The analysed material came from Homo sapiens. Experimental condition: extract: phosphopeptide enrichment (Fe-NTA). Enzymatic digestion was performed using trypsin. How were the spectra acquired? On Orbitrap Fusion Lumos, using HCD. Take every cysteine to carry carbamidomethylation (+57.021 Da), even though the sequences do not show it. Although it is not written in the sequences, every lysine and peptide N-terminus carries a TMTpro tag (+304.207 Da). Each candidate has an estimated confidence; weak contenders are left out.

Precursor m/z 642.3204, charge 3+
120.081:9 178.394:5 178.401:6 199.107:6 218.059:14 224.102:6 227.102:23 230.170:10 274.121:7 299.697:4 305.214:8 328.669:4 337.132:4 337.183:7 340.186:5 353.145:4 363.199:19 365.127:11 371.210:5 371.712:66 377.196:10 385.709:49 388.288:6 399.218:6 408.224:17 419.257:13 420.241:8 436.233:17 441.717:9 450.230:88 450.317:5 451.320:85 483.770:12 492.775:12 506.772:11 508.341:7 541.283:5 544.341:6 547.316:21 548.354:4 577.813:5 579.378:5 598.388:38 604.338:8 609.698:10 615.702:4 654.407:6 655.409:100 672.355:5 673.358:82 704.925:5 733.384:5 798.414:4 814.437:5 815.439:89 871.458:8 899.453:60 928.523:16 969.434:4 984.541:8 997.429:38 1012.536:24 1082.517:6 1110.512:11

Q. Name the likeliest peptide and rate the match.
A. NQGS(ph)PEICGFK (prob. 99%)

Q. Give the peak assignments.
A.
| m/z | ion |
|---|---|
| 451.320 | y1 +K |
| 598.388 | y2 +F |
| 299.697 | y2^2 |
| 655.409 | y3 +G |
| 815.439 | y4 +C |
| 408.224 | y4^2 |
| 928.523 | y5 +I |
| 577.813 | y7^2 +PE |
| 419.257 | b1 +N |
| 547.316 | b2 +Q |
| 604.338 | b3 +G |
| 997.429 | b6 +S(ph)PE |
| 1110.512 | b7 +I |
| 798.414 | y4-NH3 |
| 673.358 | b4-H3PO4 |
| 899.453 | b6-H3PO4 |
| 1012.536 | b7-H3PO4 |
| 969.434 | a6 |
| 1082.517 | a7 |
| 199.107 | int PE-CO |
| 218.059 | int CG |
| 227.102 | int PE |
| 274.121 | int IC |
| 340.186 | int PEI |
| 365.127 | int CGF |
| 120.081 | imm F |
| 305.214 | whole tag |

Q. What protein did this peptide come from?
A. Dedicator of cytokinesis protein 8 (DOCK8, Q8NF50), residues 136 to 146.

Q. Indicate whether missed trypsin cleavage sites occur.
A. No missed cleavages.

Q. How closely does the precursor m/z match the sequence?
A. The theoretical m/z is 642.3210, which gives an error of -0.9 ppm.

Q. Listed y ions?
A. y1, y2, y3, y4, y5 and y7.